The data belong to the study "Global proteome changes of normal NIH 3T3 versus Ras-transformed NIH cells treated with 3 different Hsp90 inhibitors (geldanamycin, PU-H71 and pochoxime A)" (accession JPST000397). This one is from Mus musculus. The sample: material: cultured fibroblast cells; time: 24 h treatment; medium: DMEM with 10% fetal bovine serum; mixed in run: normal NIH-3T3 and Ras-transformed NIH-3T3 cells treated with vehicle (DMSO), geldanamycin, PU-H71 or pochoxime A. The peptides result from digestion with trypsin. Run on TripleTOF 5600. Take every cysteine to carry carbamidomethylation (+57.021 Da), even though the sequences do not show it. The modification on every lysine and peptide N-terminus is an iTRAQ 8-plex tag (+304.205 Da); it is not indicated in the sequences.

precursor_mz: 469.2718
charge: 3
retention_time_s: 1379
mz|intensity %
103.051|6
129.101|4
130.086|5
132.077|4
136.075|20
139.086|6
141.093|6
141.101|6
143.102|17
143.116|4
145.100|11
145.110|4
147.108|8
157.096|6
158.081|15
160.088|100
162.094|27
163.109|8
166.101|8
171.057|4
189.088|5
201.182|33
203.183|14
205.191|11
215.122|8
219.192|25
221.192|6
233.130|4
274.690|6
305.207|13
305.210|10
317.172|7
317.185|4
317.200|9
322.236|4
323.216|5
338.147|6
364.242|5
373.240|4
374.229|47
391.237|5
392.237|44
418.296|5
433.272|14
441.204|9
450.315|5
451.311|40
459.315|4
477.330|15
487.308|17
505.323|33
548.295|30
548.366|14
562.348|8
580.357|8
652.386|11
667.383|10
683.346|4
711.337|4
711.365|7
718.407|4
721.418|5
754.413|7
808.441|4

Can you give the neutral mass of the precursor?
With 1.00728 as the proton mass, (m/z − 1.00728) × 3 = 1404.794 Da.

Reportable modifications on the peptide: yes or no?
Modifications to report: none.

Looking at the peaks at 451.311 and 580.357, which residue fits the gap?
Subtraction gives 129.046, which matches the residue mass of glutamate (E) (129.043).

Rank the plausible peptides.
1) SIFSSEK (confidence 98%)

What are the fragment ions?
305.207: intact tag; 364.242: a1+; 392.237: b1+; 451.311: y1+; 477.330: a2+; 487.308: b2-H2O+; 505.323: b2+; 562.348: y2-H2O+; 580.357: y2+; 652.386: b3+; 667.383: y3+; 754.413: y4+; 808.441: b5-H2O+